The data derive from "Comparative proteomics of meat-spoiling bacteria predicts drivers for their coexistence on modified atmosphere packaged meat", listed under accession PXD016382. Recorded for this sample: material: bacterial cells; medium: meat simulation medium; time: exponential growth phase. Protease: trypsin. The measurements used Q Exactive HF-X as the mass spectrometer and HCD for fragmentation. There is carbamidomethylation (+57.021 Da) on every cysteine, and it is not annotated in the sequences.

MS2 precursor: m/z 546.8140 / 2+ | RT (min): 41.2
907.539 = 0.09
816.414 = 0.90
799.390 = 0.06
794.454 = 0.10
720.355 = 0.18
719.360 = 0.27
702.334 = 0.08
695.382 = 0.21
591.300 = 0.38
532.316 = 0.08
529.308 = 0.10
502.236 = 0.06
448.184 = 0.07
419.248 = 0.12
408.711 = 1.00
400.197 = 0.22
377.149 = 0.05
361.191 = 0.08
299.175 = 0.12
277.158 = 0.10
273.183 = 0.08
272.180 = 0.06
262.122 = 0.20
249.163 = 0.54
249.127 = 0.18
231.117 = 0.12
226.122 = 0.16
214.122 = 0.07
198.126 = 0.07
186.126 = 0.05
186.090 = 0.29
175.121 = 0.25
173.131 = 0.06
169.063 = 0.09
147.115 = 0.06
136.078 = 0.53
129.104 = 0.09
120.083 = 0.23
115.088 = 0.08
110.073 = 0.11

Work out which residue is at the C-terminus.
K, lysine.

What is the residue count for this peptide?
Residue count: 11.

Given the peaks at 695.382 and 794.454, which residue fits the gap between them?
It works out to 99.072, which fits valine (V) (residue mass 99.068).

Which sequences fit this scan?
GQLVYGTLGGK (confidence 99%)

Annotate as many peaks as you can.
* 136.078 = Imm-Y
* 186.090 = b2
* 695.382 = y7
* 299.175 = b3
* 794.454 = y8
* 169.063 = b2-NH3
* 129.104 = y1-H2O
* 907.539 = y9
* 532.316 = y6
* 147.115 = y1
* 186.126 = y2-H2O
Likely co-fragmented peptide: IYPQGDMLR [z=2] - y1 175.121, b2 277.158, y3 419.248, y5 591.300, y6 719.360, y7 816.414